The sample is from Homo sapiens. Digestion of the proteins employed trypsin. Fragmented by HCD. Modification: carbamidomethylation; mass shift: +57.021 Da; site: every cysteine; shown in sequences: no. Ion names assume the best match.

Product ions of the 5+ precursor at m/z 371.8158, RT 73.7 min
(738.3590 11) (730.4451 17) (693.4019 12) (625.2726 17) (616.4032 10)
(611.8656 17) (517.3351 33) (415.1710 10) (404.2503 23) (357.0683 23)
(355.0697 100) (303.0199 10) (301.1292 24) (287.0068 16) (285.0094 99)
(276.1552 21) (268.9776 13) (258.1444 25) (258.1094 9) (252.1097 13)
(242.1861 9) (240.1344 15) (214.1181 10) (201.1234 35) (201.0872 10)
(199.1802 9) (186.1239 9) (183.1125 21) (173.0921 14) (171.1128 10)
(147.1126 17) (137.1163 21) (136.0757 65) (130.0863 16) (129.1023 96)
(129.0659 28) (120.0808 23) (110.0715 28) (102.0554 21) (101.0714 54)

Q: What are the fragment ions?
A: 102.0554 immonium E; 110.0715 immonium H; 129.1023 y1-H2O; 130.0863 y1-NH3; 136.0757 immonium Y; 147.1126 y1; 171.1128 b2; 258.1094 int(GAE); 258.1444 y2-H2O; 276.1552 y2; 404.2503 y3; 415.1710 int(YHN); 517.3351 y4; 611.8656 y10(2+); 616.4032 y5; 693.4019 y11(2+); 730.4451 y6

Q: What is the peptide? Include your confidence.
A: IGAEVYHNLKNVIKEK
Assignment confidence: secure, 99%

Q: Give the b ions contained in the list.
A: b2.

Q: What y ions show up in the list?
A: y1, y2, y3, y4, y5, y6, y10 and y11.